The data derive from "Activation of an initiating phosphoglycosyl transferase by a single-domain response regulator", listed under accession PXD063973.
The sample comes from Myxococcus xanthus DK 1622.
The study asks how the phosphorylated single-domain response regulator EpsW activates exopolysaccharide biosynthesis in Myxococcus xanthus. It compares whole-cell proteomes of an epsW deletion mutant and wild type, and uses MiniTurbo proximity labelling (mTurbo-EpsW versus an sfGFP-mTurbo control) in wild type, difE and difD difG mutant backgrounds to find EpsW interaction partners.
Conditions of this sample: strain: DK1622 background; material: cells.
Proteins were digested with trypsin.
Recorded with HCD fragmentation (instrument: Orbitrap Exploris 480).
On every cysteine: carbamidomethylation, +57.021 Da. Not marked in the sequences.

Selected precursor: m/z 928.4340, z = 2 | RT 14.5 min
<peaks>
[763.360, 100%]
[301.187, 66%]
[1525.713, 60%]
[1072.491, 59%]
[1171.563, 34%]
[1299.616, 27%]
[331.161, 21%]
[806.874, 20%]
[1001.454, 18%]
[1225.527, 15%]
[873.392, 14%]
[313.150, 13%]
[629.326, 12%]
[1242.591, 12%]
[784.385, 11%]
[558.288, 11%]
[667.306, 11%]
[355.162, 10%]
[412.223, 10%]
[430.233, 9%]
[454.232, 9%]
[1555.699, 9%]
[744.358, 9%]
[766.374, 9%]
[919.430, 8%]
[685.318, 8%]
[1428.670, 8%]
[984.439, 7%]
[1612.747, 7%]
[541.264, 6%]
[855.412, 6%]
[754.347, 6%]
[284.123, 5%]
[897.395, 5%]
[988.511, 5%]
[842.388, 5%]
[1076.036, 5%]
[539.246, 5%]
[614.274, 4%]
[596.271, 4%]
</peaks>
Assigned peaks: 301.187 (y3 +PGK) | 430.233 (y4 +E) | 558.288 (y6 +GA) | 629.326 (y7 +A) | 744.358 (y8 +D) | 873.392 (y9 +E) | 1001.454 (y10 +Q) | 1072.491 (y11 +A) | 1171.563 (y12 +V) | 1242.591 (y13 +A) | 1299.616 (y14 +G) | 1428.670 (y15 +E) | 1525.713 (y16 +P) | 763.360 (y16++) | 1612.747 (y17 +S) | 806.874 (y17++) | 842.388 (y18++ +A) | 331.161 (b4) | 614.274 (b7 +PEG) | 685.318 (b8 +A) | 784.385 (b9 +V) | 855.412 (b10 +A) | 1555.699 (b17) | 412.223 (y4-H2O) | 541.264 (y6-NH3) | 984.439 (y10-NH3) | 754.347 (y16-H2O++) | 313.150 (b4-H2O) | 539.246 (b6-H2O) | 596.271 (b7-H2O) | 667.306 (b8-H2O) | 766.374 (b9-H2O) | 919.430 (p-H2O++) | 284.123 (int PEG) | 355.162 (int PEGA) | 454.232 (int PEGAV)
Matches:
  TAASPEGAVAQEDAGAEPGK | secure
Mods: none | Molecular formula: C76H122N22O32 | Calculated mass: 1854.8595 Da | Cleavages seen: 15 of 19 | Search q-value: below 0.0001 | Taxon: Myxococcus xanthus | Observed mass: 1854.853 Da